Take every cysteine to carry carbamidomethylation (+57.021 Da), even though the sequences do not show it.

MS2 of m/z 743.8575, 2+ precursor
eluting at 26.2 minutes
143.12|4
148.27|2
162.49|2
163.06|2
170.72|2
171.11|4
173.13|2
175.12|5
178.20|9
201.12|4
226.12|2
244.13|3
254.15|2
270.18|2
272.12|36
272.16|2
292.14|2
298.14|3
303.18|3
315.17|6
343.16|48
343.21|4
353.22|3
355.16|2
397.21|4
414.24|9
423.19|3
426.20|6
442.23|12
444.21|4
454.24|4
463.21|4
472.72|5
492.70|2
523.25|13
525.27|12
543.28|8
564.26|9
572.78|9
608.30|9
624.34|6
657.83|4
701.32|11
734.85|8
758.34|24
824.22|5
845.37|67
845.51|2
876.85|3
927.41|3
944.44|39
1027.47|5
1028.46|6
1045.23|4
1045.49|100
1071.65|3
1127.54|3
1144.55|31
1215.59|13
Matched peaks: 1045.49 is y9, 845.37 is y7, 343.16 is b4, 944.44 is y8, 272.12 is b3, 1144.55 is y10, 758.34 is y6, 1215.59 is y11, 523.25 is y9^2, 442.23 is b5, 525.27 is b6-H2O, 701.32 is y5, 414.24 is a5, 572.78 is y10^2, 564.26 is y4, 608.30 is y11^2, 734.85 is precursor-H2O^2, 543.28 is b6, 315.17 is a4, 624.34 is b7-H2O, 1028.46 is y9-NH3, 1027.47 is y9-H2O, 175.12 is y1, 472.72 is y8^2, 657.83 is y12^2, 463.21 is y3, 171.11 is internal VA, 201.12 is internal VT, 143.12 is internal VA-CO, 423.19 is y7^2, 303.18 is y2, 244.13 is a3, 927.41 is y8-NH3, 173.13 is internal VT-CO, 270.18 is internal VAV
Leading candidate: GDVAVTVSGHTCQR
Confidence: 99%
Modified residues: only the fixed ones; Molecular formula: C59H99N21O22S; Theoretical neutral mass: 1485.6994 Da; Precursor mass error: +0.7 ppm; Cleavages seen: 12 of 13; Source protein: Plasminogen (PLG, A0A5F7ZJ53); Location: 285-298; Order not fixed by the main ion series: G1-D2

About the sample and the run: The sample under study is from Macaca mulatta. Sample conditions: material: depleted plasma; health: cortical injury of primary motor cortex; time: 14 days after injury (before second infusion). The protein sample was treated with trypsin for digestion. For these measurements the instrument was Orbitrap Fusion Lumos and fragmentation was done by HCD.